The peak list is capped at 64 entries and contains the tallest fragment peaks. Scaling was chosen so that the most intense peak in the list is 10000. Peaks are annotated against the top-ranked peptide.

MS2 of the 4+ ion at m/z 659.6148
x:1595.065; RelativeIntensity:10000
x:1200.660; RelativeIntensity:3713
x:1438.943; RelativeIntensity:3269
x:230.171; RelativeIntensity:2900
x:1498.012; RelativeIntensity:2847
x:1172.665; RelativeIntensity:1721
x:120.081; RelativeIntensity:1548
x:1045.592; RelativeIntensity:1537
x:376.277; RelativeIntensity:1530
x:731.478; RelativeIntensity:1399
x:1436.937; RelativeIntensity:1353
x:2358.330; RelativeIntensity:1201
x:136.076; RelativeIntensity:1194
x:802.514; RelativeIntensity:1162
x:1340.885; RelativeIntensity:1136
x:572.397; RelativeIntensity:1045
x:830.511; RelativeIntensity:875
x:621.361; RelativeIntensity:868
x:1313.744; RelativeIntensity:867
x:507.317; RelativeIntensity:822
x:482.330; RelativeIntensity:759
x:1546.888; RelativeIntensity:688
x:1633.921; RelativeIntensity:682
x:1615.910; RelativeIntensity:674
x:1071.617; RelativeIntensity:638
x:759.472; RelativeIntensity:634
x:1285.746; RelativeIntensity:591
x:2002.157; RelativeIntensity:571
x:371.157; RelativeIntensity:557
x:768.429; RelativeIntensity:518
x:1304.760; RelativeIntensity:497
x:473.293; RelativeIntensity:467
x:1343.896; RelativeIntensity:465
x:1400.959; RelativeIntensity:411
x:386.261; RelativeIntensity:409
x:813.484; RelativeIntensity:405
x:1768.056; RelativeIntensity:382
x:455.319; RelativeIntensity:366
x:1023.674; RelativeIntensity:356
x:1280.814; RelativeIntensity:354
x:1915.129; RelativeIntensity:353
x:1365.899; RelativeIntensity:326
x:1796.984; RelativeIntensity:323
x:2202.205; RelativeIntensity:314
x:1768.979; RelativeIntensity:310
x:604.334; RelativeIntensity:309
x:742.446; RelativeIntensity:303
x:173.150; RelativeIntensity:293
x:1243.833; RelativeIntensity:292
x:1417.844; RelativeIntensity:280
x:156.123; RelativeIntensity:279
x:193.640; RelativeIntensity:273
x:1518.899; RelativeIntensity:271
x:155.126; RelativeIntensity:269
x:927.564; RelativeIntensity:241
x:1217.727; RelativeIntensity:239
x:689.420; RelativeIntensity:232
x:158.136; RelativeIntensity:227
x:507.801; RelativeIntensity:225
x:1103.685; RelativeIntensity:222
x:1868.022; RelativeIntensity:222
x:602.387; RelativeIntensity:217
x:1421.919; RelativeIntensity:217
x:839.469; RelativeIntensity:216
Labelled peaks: 376.277 [y1 +K[TMT6plex]] | 507.317 [y2 +M] | 621.361 [y3 +N] | 768.429 [y4 +F] | 839.469 [y5 +A] | 473.293 [b2 +DK[TMT6plex]] | 1103.685 [b6] | 1217.727 [b7 +N] | 1304.760 [b8 +S] | 1417.844 [b9 +L] | 1546.888 [b10 +E] | 1633.921 [b11 +S] | 1796.984 [b12 +Y] | 1868.022 [b13 +A] | 604.334 [y3-NH3] | 1615.910 [b11-H2O] | 1518.899 [a10] | 1768.979 [a12] | 120.081 [Imm-F] | 136.076 [Imm-Y] | 230.171 [intact tag]
Suggested sequence: DK[TMT6plex]VSSK[TMT6plex]NSLESYAFNMK[TMT6plex], 0.99
Mods: a TMT 6/10/11-plex tag on K2, a TMT 6/10/11-plex tag on K6 and a TMT 6/10/11-plex tag on K17
Elemental formula: C108[13C]12H194N25[15N]3O35S
Precursor error: +0.2 ppm
Bond coverage: 12 of 16
Source protein: Heat shock cognate 71 kDa protein (HSPA8, P11142)
Location: 534-550
Species: Homo sapiens
Neutral mass: 2634.430 Da
Stretches of unproven order: D1-K2, V3-K6

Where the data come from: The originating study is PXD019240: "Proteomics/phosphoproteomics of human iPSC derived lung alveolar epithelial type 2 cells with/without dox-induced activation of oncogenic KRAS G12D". Species sampled: Homo sapiens. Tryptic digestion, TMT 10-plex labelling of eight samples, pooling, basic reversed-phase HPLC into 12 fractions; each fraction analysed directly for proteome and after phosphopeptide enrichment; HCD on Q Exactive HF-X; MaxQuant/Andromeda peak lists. Sample conditions: strain: iPSC line with NKX2-1 GFP and SFTPC tdTomato reporters; material: iPSC-derived alveolar epithelial type 2 cells; genotype: doxycycline-inducible KRAS G12D in AAVS1; extract: whole proteome; tmt mix: doxycycline vs vehicle. Digestion was done with trypsin. The mass spectrometer was Q Exactive HF-X. Charge deconvolution was applied to those fragments whose charge was readable.